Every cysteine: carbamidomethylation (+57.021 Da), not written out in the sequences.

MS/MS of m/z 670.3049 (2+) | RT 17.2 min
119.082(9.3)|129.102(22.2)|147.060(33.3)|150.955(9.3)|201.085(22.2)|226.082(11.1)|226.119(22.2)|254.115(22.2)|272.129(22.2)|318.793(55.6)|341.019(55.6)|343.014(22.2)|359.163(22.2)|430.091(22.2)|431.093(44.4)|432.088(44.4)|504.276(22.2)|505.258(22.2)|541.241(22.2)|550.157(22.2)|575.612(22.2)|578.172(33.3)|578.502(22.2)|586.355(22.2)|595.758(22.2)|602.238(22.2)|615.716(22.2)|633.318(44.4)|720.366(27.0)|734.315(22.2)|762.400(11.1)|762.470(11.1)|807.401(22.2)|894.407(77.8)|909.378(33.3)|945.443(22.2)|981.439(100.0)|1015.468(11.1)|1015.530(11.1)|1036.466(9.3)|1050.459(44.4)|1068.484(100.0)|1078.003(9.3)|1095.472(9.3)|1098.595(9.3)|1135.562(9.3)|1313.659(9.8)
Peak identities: 201.085: b2 | 254.115: b3-H2O | 272.129: b3 | 359.163: b4 | 504.276: y4 | 602.238: b7-H2O | 633.318: y5 | 720.366: y6 | 894.407: y8 | 981.439: y9 | 1050.459: y10-H2O | 1068.484: y10
Peptide: [+42.0106]-ASASSSSSEVTER 0.99
Modified residues: acetylation on the N-terminus | Calculated monoisotopic mass: 1338.5899 Da | Error: +4.0 ppm | Matched intensity: 41% | Cleavages seen: 7 of 12 | Precursor neutral mass: 1338.595 Da | Residues whose order the peaks leave open: A1-S2, V10-R13

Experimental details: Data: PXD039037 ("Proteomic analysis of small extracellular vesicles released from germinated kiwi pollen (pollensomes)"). The sample was sourced from Actinidia chinensis. Experimental condition: material: extracellular vesicles from pollen; treatment: germinated pollen; medium: germination medium (10% sucrose, boric acid, calcium nitrate). Protein digestion was performed with trypsin. Measurements were performed with TripleTOF 6600 as the instrument.